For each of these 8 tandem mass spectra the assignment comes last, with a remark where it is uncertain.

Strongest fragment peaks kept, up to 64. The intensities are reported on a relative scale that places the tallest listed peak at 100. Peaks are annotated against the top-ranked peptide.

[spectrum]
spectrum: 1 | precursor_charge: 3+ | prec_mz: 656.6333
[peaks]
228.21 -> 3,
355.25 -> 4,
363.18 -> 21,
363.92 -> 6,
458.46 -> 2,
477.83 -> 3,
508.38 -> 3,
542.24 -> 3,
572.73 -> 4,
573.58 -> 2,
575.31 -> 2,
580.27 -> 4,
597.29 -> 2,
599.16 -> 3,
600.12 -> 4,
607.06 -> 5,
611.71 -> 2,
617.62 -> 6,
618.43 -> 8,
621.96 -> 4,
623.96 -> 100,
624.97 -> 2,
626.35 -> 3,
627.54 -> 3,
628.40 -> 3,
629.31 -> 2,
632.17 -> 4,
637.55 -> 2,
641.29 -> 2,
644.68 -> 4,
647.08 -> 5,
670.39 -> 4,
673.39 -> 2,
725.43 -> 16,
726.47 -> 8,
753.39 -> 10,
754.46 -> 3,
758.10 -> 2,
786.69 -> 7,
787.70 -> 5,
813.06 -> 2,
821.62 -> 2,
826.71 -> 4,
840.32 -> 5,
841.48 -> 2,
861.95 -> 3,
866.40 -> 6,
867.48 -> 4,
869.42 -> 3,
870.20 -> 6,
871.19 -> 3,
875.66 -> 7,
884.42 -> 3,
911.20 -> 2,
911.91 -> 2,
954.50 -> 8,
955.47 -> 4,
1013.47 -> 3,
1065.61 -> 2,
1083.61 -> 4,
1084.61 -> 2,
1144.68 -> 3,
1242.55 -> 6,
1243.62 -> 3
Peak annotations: none
Top hit: not identified

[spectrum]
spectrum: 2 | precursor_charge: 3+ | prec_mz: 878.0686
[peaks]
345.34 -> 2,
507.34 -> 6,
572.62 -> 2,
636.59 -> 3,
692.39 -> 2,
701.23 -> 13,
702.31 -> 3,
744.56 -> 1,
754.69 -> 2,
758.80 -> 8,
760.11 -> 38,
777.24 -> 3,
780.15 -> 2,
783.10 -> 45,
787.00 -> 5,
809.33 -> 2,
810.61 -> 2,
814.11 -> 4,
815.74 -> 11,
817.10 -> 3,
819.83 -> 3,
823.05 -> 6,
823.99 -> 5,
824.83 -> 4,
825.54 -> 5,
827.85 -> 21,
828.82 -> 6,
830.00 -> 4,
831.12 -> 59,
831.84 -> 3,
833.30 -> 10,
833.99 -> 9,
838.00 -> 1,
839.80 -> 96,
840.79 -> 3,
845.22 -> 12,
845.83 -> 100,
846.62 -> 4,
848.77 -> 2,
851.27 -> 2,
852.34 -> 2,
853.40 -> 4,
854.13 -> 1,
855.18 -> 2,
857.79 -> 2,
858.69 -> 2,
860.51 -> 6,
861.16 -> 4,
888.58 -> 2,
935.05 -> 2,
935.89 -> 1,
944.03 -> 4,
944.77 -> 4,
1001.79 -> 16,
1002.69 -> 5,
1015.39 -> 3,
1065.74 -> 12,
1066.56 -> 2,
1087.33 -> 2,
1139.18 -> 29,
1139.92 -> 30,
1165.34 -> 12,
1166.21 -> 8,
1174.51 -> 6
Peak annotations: 507.34 = y8^2, 636.59 = y10^2, 701.23 = y11^2, 758.80 = y12^2, 760.11 = y18^3, 777.24 = b7-98, 823.05 = y13^2, 845.83 = precursor-98^3, 944.03 = y15^2, 1001.79 = y16^2, 1065.74 = y17^2, 1139.18 = y18^2, 1165.34 = b19^2
Top hit: S[Phospho]TSFKDEIEDEEELRWAALQR
Probability correct: 60%
Alternative assignments: STS[Phospho]FKDEIEDEEELRWAALQR (prob. 25%); ST[Phospho]SFKDEIEDEEELRWAALQR (prob. 10%)

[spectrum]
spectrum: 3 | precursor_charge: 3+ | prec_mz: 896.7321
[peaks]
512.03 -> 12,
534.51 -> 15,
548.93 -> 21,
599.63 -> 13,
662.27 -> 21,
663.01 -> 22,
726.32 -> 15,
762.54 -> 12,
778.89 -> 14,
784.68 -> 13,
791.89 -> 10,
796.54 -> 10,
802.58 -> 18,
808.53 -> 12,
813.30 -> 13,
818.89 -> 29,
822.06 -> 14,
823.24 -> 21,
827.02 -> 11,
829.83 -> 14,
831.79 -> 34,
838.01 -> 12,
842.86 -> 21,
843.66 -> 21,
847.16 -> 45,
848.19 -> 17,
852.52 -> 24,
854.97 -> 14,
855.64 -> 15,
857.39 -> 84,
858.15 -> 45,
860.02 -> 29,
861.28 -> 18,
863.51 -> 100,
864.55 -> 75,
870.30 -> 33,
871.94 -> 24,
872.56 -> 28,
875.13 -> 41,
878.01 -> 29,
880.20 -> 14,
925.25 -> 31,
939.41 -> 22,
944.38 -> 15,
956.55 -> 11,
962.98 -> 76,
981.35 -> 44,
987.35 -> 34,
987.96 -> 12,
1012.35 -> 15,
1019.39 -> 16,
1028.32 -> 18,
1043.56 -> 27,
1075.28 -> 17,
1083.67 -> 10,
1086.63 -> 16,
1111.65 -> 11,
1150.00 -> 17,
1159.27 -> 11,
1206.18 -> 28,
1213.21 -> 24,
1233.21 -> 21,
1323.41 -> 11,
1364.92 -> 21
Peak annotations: none
Top hit: unknown

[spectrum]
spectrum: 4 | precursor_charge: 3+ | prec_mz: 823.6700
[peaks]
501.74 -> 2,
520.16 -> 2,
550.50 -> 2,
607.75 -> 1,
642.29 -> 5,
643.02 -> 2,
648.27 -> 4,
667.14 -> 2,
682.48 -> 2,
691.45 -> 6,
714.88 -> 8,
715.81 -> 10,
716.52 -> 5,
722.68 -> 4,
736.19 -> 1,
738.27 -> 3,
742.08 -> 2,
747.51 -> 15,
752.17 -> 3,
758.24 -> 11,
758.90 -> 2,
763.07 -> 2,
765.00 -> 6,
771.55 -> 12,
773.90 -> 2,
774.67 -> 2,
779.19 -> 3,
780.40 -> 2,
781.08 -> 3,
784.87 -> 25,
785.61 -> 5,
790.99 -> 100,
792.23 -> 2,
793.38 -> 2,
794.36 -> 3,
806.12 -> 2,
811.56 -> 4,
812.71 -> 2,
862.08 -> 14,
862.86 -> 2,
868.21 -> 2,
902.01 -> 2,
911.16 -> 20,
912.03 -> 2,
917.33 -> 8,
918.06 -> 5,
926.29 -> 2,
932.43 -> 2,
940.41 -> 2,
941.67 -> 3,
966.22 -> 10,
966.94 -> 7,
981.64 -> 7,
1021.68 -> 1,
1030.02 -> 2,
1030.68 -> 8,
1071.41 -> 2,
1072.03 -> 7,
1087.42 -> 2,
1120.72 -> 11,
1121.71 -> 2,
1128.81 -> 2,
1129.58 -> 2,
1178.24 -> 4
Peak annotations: none
Top hit: none found

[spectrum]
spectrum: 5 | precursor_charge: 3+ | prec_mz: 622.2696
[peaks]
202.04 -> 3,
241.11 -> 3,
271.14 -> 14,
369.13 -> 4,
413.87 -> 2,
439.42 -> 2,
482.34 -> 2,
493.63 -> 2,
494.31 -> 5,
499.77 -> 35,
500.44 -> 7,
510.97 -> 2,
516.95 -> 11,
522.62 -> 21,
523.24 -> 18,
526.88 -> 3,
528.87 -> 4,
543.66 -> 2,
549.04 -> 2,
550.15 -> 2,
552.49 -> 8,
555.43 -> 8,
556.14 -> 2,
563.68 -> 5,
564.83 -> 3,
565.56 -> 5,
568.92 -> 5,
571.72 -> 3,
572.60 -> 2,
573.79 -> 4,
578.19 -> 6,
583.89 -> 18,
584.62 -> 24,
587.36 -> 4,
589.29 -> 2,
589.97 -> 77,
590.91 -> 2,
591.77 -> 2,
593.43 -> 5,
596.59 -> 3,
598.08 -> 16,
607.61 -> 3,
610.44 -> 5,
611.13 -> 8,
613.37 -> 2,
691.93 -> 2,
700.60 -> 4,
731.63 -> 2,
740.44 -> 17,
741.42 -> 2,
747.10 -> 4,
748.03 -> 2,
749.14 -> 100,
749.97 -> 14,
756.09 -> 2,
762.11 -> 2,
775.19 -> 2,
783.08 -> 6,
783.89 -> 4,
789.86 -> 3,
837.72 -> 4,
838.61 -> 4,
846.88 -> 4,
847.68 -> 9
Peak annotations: 202.04 = b2, 271.14 = b3-98, 369.13 = b3, 439.42 = y8^2, 499.77 = y14^3, 552.49 = y10^2, 555.43 = y15^3, 589.97 = precursor-98^3, 700.60 = y13^2, 740.44 = y7, 741.42 = y7 M+1, 749.14 = y14^2
Top hit: SNS[Phospho]PPAKPEHNGSYGSR
Probability correct: 55%
Alternative assignments: none found

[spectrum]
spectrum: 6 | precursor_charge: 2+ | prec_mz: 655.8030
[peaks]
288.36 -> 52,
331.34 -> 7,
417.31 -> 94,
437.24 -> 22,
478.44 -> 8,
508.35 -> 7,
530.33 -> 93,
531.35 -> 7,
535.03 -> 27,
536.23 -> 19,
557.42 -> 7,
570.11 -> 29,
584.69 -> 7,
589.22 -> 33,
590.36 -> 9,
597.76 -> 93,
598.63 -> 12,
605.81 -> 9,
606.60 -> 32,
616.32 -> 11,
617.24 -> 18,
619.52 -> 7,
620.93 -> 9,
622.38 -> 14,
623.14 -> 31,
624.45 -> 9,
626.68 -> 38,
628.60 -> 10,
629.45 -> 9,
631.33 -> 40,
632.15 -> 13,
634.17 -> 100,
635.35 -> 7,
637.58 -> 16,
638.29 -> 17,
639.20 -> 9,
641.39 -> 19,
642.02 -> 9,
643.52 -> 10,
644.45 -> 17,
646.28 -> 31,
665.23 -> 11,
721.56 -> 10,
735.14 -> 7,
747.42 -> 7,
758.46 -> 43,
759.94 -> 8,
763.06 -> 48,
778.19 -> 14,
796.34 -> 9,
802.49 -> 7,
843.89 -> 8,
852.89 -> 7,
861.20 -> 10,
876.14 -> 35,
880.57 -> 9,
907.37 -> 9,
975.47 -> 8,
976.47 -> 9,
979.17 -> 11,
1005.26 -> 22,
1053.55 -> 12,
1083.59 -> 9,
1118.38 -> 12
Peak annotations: none
Top hit: no reliable match

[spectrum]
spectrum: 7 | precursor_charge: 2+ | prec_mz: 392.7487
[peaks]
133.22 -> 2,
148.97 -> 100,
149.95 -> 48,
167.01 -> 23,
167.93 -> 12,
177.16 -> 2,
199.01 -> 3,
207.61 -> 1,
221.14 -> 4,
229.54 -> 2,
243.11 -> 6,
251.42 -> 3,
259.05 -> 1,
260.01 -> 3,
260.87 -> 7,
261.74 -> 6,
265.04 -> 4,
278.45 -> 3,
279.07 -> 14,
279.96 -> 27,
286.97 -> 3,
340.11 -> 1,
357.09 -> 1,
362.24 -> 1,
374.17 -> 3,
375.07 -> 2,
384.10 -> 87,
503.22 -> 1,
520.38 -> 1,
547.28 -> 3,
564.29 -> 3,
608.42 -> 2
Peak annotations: none
Top hit: no confident match

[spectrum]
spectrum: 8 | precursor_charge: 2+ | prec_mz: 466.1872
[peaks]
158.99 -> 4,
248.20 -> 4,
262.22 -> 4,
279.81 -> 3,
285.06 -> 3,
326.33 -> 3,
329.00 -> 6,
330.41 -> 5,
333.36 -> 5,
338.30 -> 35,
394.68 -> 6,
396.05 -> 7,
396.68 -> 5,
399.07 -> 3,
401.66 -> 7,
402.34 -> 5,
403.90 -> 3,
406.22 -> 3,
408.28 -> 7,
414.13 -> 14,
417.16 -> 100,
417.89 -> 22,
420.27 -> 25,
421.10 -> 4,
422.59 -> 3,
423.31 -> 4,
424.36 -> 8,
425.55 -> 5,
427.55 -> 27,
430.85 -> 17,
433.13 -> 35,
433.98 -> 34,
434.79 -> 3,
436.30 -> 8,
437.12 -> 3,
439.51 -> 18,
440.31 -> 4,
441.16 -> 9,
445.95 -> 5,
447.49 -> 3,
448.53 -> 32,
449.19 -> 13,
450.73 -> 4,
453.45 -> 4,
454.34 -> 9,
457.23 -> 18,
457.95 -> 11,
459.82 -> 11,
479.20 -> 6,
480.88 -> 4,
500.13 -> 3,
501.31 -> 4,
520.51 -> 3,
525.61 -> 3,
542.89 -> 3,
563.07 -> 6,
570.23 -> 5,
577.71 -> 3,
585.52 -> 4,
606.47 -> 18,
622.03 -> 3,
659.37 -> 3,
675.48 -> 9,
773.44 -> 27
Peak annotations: 262.22 = y2, 326.33 = b3, 333.36 = y3, 338.30 = y6-98^2, 402.34 = y4-18, 417.16 = precursor-98^2, 420.27 = y4, 421.10 = y4 M+1, 457.23 = precursor-18^2, 501.31 = b5-98, 606.47 = y5, 659.37 = b7-98, 675.48 = y6-98, 773.44 = y6
Top hit: SAS[Phospho]WSASR
Probability correct: 95%
Alternative assignments: none found

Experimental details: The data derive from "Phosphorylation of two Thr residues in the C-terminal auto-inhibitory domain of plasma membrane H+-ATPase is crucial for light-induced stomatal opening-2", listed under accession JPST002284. Sampled organism(s): Arabidopsis thaliana. Phosphoproteome analysis of Arabidopsis guard cell protoplasts from wild type and phot1-5 phot2-1 mutant, kept under red light with or without a blue light pulse. The aim is to find which H+-ATPase sites are phosphorylated in response to blue light in a phototropin-dependent way. The sample was digested using trypsin. Source instrument: LTQ Orbitrap. Fragment masses are of low resolution, good to about 0.5 m/z.